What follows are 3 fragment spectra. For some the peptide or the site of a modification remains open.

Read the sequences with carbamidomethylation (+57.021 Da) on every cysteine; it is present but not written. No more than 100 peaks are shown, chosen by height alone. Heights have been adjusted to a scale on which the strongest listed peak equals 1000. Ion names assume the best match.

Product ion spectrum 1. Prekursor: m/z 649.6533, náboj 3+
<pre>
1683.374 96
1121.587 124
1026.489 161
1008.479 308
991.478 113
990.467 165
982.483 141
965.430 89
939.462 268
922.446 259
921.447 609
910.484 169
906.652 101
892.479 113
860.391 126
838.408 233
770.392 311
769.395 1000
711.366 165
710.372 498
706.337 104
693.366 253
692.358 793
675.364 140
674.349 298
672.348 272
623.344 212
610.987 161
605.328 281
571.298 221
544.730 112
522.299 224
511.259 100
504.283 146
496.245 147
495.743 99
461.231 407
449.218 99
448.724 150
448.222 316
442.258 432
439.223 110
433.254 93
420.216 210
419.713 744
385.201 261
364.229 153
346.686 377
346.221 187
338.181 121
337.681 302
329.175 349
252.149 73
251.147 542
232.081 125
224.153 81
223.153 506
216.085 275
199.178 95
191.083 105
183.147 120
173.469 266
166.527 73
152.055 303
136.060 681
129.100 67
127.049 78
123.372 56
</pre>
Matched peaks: 329.175 y(3) | 442.258 y(4) | 571.298 y(5) | 672.348 y(6) | 769.395 y(7) | 385.201 y(7) 2+ | 251.147 b(2) | 364.229 b(3) | 522.299 b(5) | 623.344 b(6) | 710.372 b(7) | 910.484 b(9) | 419.713 y(8)-H3PO4 2+ | 939.462 y(9)-H3PO4 | 1026.489 y(10)-H3PO4 | 346.221 b(3)-H2O | 504.283 b(5)-H2O | 605.328 b(6)-H2O | 692.358 b(7)-H2O | 346.686 b(7)-H2O 2+ | 892.479 b(9)-H2O | 223.153 a(2) | 224.153 a(2) isotope | 252.149 b(2) isotope | 420.216 y(8)-H3PO4 2+ isotope | 693.366 b(7)-H2O isotope | 711.366 b(7) isotope | 770.392 y(7) isotope
Proposed sequence: HIISATSLSTS(ph)PTELGSR(+10)
Estimated probability: 98%
Protein's organism: Homo sapiens

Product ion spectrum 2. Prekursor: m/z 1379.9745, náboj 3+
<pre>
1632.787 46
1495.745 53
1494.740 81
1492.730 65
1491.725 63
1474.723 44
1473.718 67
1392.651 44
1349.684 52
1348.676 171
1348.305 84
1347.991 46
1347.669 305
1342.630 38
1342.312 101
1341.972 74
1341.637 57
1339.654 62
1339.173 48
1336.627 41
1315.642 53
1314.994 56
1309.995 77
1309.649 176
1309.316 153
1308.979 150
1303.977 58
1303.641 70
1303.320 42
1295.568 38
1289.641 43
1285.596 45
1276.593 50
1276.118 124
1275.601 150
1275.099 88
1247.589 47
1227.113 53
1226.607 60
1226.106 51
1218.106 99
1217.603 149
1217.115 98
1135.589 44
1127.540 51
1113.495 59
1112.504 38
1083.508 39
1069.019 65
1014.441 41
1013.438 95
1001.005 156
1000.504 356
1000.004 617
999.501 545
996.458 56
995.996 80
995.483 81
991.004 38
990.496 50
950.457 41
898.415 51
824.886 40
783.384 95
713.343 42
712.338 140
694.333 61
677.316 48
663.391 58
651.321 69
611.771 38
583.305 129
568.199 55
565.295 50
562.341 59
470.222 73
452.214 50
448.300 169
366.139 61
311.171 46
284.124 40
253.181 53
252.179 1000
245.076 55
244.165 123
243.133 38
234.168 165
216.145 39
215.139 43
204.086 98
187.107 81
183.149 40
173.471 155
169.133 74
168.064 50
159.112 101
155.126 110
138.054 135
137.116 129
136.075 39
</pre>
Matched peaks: 155.126 y(1) | 252.179 y(2) | 448.300 y(4) | 562.341 y(5) | 663.391 y(6) | 1135.589 y(10) | 1347.669 y(12) | 1494.740 y(13) | 999.501 y(18) 2+ | 1275.099 y(23) 2+ | 187.107 b(2) | 568.199 b(5) | 137.116 y(1)-H2O | 234.168 y(2)-H2O | 990.496 y(18)-H2O 2+ | 1226.106 y(23)-H3PO4 2+ | 1315.642 y(24)-H2O 2+ | 470.222 b(5)-H3PO4 | 583.305 b(6)-H3PO4 | 712.338 b(7)-H3PO4 | 783.384 b(8)-H3PO4 | 898.415 b(9)-H3PO4 | 1013.438 b(10)-H3PO4 | 1112.504 b(11)-H3PO4 | 1392.651 b(14)-H3PO4 | 1491.725 b(15)-H3PO4 | 159.112 a(2) | 215.139 IT internal | 243.133 LE internal | 245.076 DE internal | 311.171 NPV internal | 366.139 VVS(ph) internal | 651.321 PPATHF internal | 253.181 y(2) isotope | 713.343 b(7)-H3PO4 isotope | 991.004 y(18)-H2O 2+ isotope | 1000.004 y(18) 2+ isotope | 1000.504 y(18) 2+ 2nd isotope | 1001.005 y(18) 2+ 3rd isotope | 1014.441 b(10)-H3PO4 isotope | 1226.607 y(23)-H3PO4 2+ isotope | 1227.113 y(23)-H3PO4 2+ 2nd isotope | 1275.601 y(23) 2+ isotope | 1276.118 y(23) 2+ 2nd isotope | 1348.676 y(12) isotope | 1349.684 y(12) 2nd isotope | 1492.730 b(15)-H3PO4 isotope | 1495.745 y(13) isotope
Proposed sequence: SVVS(ph)DLEADDVK(+8)GSVPLSSS(ph)PPATHFPDETEITNPVPK(+8)
Estimated probability: 60%
Lower-ranked matches: S(ph)VVSDLEADDVK(+8)GSVPLSSS(ph)PPATHFPDETEITNPVPK(+8), probability 15%; SVVS(ph)DLEADDVK(+8)GSVPLS(ph)SSPPATHFPDETEITNPVPK(+8), probability 10%; SVVS(ph)DLEADDVK(+8)GSVPLSS(ph)SPPATHFPDETEITNPVPK(+8), probability 5%
The site of the modification is ambiguous.
Protein's organism: Homo sapiens

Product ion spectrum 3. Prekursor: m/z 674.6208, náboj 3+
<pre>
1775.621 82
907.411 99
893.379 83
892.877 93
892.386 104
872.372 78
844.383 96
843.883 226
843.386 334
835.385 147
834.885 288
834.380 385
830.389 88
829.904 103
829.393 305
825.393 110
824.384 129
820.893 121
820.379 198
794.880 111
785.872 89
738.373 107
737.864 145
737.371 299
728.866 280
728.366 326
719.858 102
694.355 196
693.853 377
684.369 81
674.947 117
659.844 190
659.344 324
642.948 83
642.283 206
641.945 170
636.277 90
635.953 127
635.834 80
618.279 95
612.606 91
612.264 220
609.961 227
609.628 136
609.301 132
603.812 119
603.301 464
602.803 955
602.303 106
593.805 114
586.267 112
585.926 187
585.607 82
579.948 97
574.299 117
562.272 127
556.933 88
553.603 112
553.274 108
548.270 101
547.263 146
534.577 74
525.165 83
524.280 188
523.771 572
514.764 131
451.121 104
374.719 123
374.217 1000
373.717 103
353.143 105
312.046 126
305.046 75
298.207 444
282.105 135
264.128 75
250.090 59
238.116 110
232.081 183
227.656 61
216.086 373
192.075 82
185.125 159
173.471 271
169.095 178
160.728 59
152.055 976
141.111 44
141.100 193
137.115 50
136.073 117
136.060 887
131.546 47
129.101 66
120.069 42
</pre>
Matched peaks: 185.125 y(1) | 298.207 y(2) | 374.217 y(6) 2+ | 523.771 y(9) 2+ | 574.299 y(10) 2+ | 602.803 y(11) 2+ | 659.344 y(12) 2+ | 169.095 b(2) | 451.121 b(4) | 514.764 y(9)-H2O 2+ | 593.805 y(11)-H2O 2+ | 693.853 y(13)-H3PO4 2+ | 737.371 y(14)-H3PO4 2+ | 794.880 y(15)-H3PO4 2+ | 238.116 b(3)-H3PO4 | 353.143 b(4)-H3PO4 | 141.100 a(2) | 374.719 y(6) 2+ isotope | 524.280 y(9) 2+ isotope | 603.301 y(11) 2+ isotope | 603.812 y(11) 2+ 2nd isotope | 659.844 y(12) 2+ isotope | 694.355 y(13)-H3PO4 2+ isotope | 737.864 y(14)-H3PO4 2+ isotope | 738.373 y(14)-H3PO4 2+ 2nd isotope
Proposed sequence: APS(ph)DSS(ph)LGTPSDGR(+10)PELR(+10)
Estimated probability: 95%
Lower-ranked matches: APS(ph)DS(ph)SLGTPSDGR(+10)PELR(+10), probability 5%
The site of the modification is ambiguous.
Protein's organism: Homo sapiens

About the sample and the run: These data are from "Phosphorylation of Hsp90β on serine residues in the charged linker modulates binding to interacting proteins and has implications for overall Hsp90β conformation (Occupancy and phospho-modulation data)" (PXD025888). The biological source of the sample is Homo sapiens. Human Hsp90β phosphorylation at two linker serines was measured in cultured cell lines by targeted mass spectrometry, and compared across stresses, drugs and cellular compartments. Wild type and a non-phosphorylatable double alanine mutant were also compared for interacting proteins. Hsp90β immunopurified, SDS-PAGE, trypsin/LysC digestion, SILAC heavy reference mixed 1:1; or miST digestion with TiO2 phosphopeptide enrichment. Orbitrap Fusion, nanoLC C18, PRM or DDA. The mass spectrometer used for acquisition was Orbitrap Fusion.